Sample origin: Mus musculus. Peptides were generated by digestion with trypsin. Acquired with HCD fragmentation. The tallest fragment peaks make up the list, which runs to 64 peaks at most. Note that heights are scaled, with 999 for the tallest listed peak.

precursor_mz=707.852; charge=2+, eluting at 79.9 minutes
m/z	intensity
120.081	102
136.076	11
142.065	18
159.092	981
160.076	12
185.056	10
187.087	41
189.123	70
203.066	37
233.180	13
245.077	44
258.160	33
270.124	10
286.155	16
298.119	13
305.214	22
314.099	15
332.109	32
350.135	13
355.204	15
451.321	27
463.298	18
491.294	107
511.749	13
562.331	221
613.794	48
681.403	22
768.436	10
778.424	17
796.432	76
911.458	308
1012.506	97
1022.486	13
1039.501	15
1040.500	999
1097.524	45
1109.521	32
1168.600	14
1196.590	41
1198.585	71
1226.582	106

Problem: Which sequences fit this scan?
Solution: (tmtpro)-WAFSDEWVA
Assignment confidence: 0.99

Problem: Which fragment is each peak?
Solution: [(189.123, "y2"), (491.294, "b1"), (562.331, "b2"), (796.432, "b4"), (911.458, "b5"), (1040.500, "b6"), (1226.582, "b7"), (778.424, "b4-H2O"), (1022.486, "b6-H2O"), (463.298, "a1"), (681.403, "a3"), (768.436, "a4"), (1012.506, "a6"), (1198.585, "a7"), (185.056, "SD-H2O internal"), (203.066, "SD internal"), (245.077, "DE internal"), (258.160, "WV-CO internal"), (286.155, "WV internal"), (314.099, "SDE-H2O internal"), (332.109, "SDE internal"), (350.135, "FSD internal"), (120.081, "Imm-F"), (159.092, "Imm-W"), (305.214, "cleaved tag")]

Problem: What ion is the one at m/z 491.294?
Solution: mz=491.294; ion=b1; description=the first residue (W), charge 1+

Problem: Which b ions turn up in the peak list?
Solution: b1, b2, b4, b5, b6 and b7.

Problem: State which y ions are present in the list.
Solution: y2.

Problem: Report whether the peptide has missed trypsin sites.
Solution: Zero missed sites.